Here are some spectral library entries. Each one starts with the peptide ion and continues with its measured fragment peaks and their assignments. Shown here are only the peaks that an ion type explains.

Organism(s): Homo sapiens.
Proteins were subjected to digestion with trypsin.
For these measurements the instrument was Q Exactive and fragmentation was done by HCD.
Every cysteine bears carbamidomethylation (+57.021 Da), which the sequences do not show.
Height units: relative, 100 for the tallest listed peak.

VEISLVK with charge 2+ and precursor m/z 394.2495
• 102.055, 13.2 (immonium E)
• 129.102, 14.4 (y(1)-H2O)
• 130.086, 11.9 (y(1)-NH3)
• 147.112, 24.1 (y(1))
• 185.165, 4.0 (internal LV-CO)
• 201.123, 100.0 (a(2))
• 213.159, 2.2 (internal LV)
• 215.139, 5.2 (y(4)-NH3++)
• 225.123, 2.2 (internal EI-H2O)
• 228.170, 5.1 (y(2)-H2O)
• 229.118, 41.4 (b(2))
• 229.154, 1.0 (y(2)-NH3)
• 243.134, 4.0 (internal EI)
• 246.181, 34.8 (y(2))
• 282.180, 1.5 (internal SLV-H2O)
• 300.191, 6.1 (internal SLV)
• 312.155, 12.8 (internal EIS-H2O)
• 314.207, 17.4 (a(3))
• 330.165, 9.2 (internal EIS)
• 342.202, 1.8 (b(3))
• 359.264, 12.6 (y(3))
• 411.222, 3.9 (b(4)-H2O)
• 413.275, 5.4 (internal ISLV)
• 428.285, 1.5 (y(4)-H2O)
• 429.233, 4.4 (b(4))
• 443.249, 8.0 (internal EISL)
• 446.296, 39.8 (y(4))
• 514.322, 2.3 (a(5))
• 524.306, 1.6 (b(5)-H2O)
• 541.368, 3.1 (y(5)-H2O)
• 542.317, 3.3 (b(5))
• 559.379, 75.0 (y(5))
• 670.411, 14.7 (y(6)-H2O)
• 688.421, 65.2 (y(6))
ID confidence: 99%

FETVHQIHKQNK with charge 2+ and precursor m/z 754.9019
• 110.071, 30.3 (immonium H)
• 120.081, 27.5 (immonium F)
• 129.102, 38.0 (y(1)-H2O)
• 147.112, 11.5 (y(1))
• 244.129, 10.3 (y(2)-NH3)
• 249.123, 30.8 (a(2))
• 261.155, 53.5 (y(2))
• 266.124, 14.4 (internal HQ)
• 266.161, 12.6 (internal HK)
• 277.118, 53.0 (b(2))
• 360.155, 45.1 (b(3)-H2O)
• 371.203, 28.0 (y(3)-H2O)
• 372.187, 37.5 (y(3)-NH3)
• 378.165, 53.0 (b(3))
• 379.208, 11.8 (internal HQI)
• 389.213, 34.5 (y(3))
• 459.222, 16.4 (b(4)-H2O)
• 516.269, 9.7 (internal HQIH)
• 516.789, 46.3 (y(8)++)
• 517.311, 44.8 (y(4))
• 560.797, 11.5 (b(9)++)
• 566.322, 20.4 (y(9)++)
• 586.297, 18.2 (a(5))
• 608.336, 12.2 (y(10)-NH3++)
• 614.292, 31.1 (b(5))
• 616.846, 38.1 (y(10)++)
• 624.826, 17.9 (b(10)++)
• 637.343, 9.6 (y(5)-NH3)
• 654.366, 65.3 (y(5))
• 681.365, 12.0 (y(11)++)
• 681.847, 28.8 (b(11)++)
• 742.351, 48.0 (b(6))
• 745.895, 32.3 (precursor-H2O++)
• 746.390, 57.5 (precursor-NH3++)
• 767.451, 42.6 (y(6))
• 855.433, 55.5 (b(7))
• 878.484, 28.9 (y(7)-NH3)
• 895.508, 37.5 (y(7))
• 964.493, 10.2 (a(8))
• 992.494, 32.1 (b(8))
• 1015.542, 15.0 (y(8)-NH3)
• 1032.567, 100.0 (y(8))
• 1120.588, 36.0 (b(9))
• 1131.636, 12.1 (y(9))
• 1230.636, 15.2 (b(10)-H2O)
• 1232.686, 15.6 (y(10))
ID confidence: 99%

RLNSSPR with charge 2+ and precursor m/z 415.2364
• 112.087, 28.0 (immonium R-NH3)
• 157.108, 7.9 (y(1)-H2O)
• 158.092, 9.9 (y(1)-NH3)
• 175.119, 55.1 (y(1))
• 255.145, 34.3 (y(2)-NH3)
• 384.236, 6.9 (b(3))
• 406.231, 10.9 (precursor-H2O++)
• 406.723, 100.0 (precursor-NH3++)
• 471.267, 6.6 (b(4))
• 530.306, 8.9 (a(5))
• 540.286, 9.3 (b(5)-H2O)
• 541.272, 7.5 (b(5)-NH3)
• 558.298, 48.2 (b(5))
• 560.278, 18.9 (y(5))
• 656.338, 6.9 (y(6)-NH3)
• 673.362, 40.0 (y(6))
ID confidence: 99%

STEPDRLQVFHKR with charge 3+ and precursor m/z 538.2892
• 101.071, 3.2 (immonium Q)
• 102.055, 11.0 (immonium E)
• 110.071, 11.9 (immonium H)
• 120.081, 6.7 (immonium F)
• 161.092, 13.0 (a(2))
• 171.076, 23.7 (b(2)-H2O)
• 175.119, 19.3 (y(1))
• 189.087, 12.8 (b(2))
• 203.103, 11.2 (internal TE-CO)
• 213.087, 3.1 (internal PD)
• 231.097, 9.0 (internal TE)
• 242.150, 3.1 (internal LQ)
• 300.118, 9.2 (b(3)-H2O)
• 432.582, 7.7 (y(10)+++)
• 440.272, 4.1 (y(3))
• 542.329, 12.2 (y(8)++)
• 587.340, 7.6 (y(4))
• 599.842, 3.4 (y(9)++)
• 610.331, 4.2 (internal PDRLQ)
• 639.858, 12.1 (y(10)-NH3++)
• 648.369, 100.0 (y(10)++)
• 686.412, 2.6 (y(5))
• 703.883, 9.1 (y(11)-H2O++)
• 712.890, 33.5 (y(11)++)
• 763.416, 5.4 (y(12)++)
ID confidence: 99%

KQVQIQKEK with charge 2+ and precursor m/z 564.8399
• 129.102, 100.0 (y(1)-H2O)
• 130.086, 16.0 (y(1)-NH3)
• 147.112, 21.4 (y(1))
• 239.149, 17.2 (b(2)-H2O)
• 240.133, 25.6 (b(2)-NH3)
• 257.159, 7.0 (b(2))
• 258.145, 7.2 (y(2)-H2O)
• 276.154, 6.3 (y(2))
• 404.248, 6.2 (y(3))
• 491.786, 6.5 (b(8)++)
• 492.279, 7.6 (y(8)-NH3++)
• 532.307, 5.4 (y(4))
• 556.326, 7.2 (precursor-NH3++)
• 645.391, 5.6 (y(5))
• 773.444, 6.7 (y(6))
• 872.519, 38.0 (y(7))
• 982.563, 6.2 (b(8))
• 983.548, 16.3 (y(8)-NH3)
• 1000.569, 22.0 (y(8))
ID confidence: 99%

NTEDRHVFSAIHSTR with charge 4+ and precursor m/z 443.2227
• 110.071, 97.5 (immonium H)
• 120.081, 48.9 (immonium F)
• 158.092, 6.3 (y(1)-NH3)
• 175.119, 39.6 (y(1))
• 188.103, 13.2 (a(2))
• 207.113, 45.8 (internal FS-CO)
• 216.097, 6.1 (b(2))
• 235.107, 13.7 (internal FS)
• 241.627, 10.7 (y(4)-H2O++)
• 250.632, 62.1 (y(4)++)
• 276.166, 12.3 (y(2))
• 288.133, 10.8 (internal FSA-H2O)
• 306.146, 6.4 (internal FSA)
• 307.174, 12.0 (y(5)++)
• 342.692, 9.3 (y(6)++)
• 363.198, 92.3 (y(3))
• 386.208, 21.2 (y(7)++)
• 424.206, 10.4 (b(11)+++)
• 438.967, 6.9 (precursor-NH3++++)
• 450.736, 6.0 (y(8)-H2O++)
• 459.745, 23.3 (y(8)++)
• 475.915, 7.1 (y(12)+++)
• 482.246, 7.1 (y(4)-H2O)
• 500.257, 100.0 (y(4))
• 518.929, 7.5 (y(13)+++)
• 519.265, 8.4 (y(13)+++ iso1)
• 534.744, 9.5 (b(9)-H2O++)
• 538.236, 9.4 (internal EDRH)
• 613.341, 23.0 (y(5))
• 684.377, 21.0 (y(6))
• 736.301, 6.0 (b(6)-NH3)
• 753.325, 9.7 (b(6))
• 771.409, 42.3 (y(7))
• 918.478, 19.6 (y(8))
ID confidence: 99%